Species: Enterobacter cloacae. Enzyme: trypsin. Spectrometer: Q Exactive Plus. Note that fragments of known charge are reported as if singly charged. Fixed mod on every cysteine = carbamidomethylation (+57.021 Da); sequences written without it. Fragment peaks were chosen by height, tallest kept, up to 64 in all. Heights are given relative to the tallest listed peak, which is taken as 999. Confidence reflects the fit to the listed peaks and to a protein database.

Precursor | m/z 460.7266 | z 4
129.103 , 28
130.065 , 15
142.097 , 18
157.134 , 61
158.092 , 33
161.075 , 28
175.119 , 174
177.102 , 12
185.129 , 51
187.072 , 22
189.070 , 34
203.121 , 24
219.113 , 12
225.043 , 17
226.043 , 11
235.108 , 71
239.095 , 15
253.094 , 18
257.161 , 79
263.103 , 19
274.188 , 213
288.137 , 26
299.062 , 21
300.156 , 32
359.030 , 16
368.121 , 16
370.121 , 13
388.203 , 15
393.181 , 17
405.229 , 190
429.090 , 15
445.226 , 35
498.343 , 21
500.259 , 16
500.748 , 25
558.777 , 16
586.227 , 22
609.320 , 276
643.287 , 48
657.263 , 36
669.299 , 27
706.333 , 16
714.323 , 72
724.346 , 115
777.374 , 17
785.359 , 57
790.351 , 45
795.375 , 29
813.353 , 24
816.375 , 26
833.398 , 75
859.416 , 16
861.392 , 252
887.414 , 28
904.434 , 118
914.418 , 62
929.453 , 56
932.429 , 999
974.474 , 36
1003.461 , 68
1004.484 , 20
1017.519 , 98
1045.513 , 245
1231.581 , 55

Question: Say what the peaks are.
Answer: 175.119 = y1 +R, 274.188 = y2 +V, 405.229 = y3 +M, 203.121 = y3^2, 609.320 = y5 +FG, 724.346 = y6 +D, 643.287 = b5, 790.351 = b6 +F, 861.392 = b7 +A, 932.429 = b8 +A, 1045.513 = b9 +I, 558.777 = b10^2 +A, 1231.581 = b11 +D, 833.398 = b15^2, 158.092 = y1-NH3, 257.161 = y2-NH3, 388.203 = y3-NH3, 445.226 = y4-NH3, 706.333 = y6-H2O, 777.374 = y7-H2O, 914.418 = b8-H2O, 904.434 = a8, 1017.519 = a9, 157.134 = AI-CO internal, 161.075 = GM-CO internal, 185.129 = AI internal, 187.072 = AD internal, 189.070 = GM internal, 219.113 = FA internal, 235.108 = DF-CO internal, 253.094 = DH internal, 263.103 = DF internal, 288.137 = GMV internal, 300.156 = IAD internal, 368.121 = DHD internal

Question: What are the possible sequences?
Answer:
1. FKDHDFAAIADFGMVR: firm

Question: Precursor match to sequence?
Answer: theoretical_mz=460.7266; error=-0.1 ppm.

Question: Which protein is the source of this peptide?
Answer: Purine nucleoside phosphorylase DeoD-type (deoD, A0A144DXX3), residues 121 to 136 (not unique: other genes encoding it, 1).

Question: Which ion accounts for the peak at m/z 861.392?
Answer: m/z 861.392: b7, the first 7 residues (FKDHDFA), charge 1+.